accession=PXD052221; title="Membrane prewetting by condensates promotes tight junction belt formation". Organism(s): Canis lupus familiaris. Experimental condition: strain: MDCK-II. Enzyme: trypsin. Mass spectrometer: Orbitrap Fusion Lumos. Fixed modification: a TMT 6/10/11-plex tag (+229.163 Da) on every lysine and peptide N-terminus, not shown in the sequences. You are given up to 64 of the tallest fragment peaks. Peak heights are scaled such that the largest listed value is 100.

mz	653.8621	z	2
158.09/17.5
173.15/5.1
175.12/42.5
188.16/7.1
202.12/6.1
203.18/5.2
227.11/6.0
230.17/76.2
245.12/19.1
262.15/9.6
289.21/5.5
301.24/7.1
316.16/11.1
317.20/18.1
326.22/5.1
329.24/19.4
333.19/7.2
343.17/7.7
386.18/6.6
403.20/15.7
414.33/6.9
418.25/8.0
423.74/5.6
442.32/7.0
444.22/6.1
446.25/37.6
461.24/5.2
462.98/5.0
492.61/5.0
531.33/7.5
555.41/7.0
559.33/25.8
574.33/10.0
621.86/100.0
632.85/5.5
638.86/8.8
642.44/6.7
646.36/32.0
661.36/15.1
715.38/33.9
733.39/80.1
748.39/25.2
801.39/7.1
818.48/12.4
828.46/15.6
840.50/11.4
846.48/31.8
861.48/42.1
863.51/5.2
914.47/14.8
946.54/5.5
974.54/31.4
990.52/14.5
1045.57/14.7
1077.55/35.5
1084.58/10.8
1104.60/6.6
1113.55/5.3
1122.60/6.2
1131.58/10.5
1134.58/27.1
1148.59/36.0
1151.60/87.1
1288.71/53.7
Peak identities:
175.12 y1 +R
262.15 y2 +S
333.19 y3 +A
461.24 y4 +Q
574.33 y5 +L
661.36 y6 +S
748.39 y7 +S
861.48 y8 +L
990.52 y9 +E
317.20 b1 +S
446.25 b2 +E
559.33 b3 +L
646.36 b4 +S
733.39 b5 +S
846.48 b6 +L
974.54 b7 +Q
1045.57 b8 +A
158.09 y1-NH3
245.12 y2-NH3
316.16 y3-NH3
444.22 y4-NH3
715.38 b5-H2O
828.46 b6-H2O
289.21 a1
418.25 a2
531.33 a3
818.48 a6
946.54 a7
230.17 cleaved tag
Interpretation: SELSSLQASR
Estimated confidence: firm, 99%
Modified residues: only the fixed ones; Calculated mass: 1305.7091 Da; Error: +0.4 ppm; Explained intensity: 54%; Bond coverage: 9 of 9; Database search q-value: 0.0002; Protein: Myosin heavy chain 14 (MYH14, A0A8C0SH75); Organism: Canis lupus; Observed mass: 1305.710 Da